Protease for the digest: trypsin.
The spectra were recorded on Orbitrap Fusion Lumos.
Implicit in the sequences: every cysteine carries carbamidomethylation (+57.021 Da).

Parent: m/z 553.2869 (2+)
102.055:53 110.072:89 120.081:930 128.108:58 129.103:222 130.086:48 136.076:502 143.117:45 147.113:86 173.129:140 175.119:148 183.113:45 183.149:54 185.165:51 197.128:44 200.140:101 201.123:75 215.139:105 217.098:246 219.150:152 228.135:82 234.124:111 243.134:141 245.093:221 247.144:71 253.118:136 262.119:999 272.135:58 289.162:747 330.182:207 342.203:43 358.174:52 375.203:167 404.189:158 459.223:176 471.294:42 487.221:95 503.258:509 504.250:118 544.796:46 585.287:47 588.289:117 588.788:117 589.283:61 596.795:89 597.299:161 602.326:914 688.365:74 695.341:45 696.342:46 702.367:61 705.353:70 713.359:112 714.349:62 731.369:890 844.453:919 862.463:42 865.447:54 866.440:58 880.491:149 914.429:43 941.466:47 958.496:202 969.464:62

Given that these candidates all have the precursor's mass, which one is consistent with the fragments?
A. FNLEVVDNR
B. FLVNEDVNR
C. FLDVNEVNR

A (FNLEVVDNR). The b and y ion matches total 11 for A, 4 for B and 3 for C.

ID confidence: confident
Assignments: immonium E (102.055), immonium F (120.081), y1 (175.119), int. NL-CO (200.140), int. LE-CO (215.139), int. NL (228.135), a2 (234.124), int. LE (243.134), b2-NH3 (245.093), b2 (262.119), y2-NH3 (272.135), y2 (289.162), int. LEV (342.203), b3-NH3 (358.174), b3 (375.203), y3 (404.189), b4-NH3 (487.221), y4 (503.258), b4 (504.250), y5 (602.326), y6-H2O (713.359), y6-NH3 (714.349), y6 (731.369), y7 (844.453), b8-NH3 (914.429), y8-NH3 (941.466), y8 (958.496)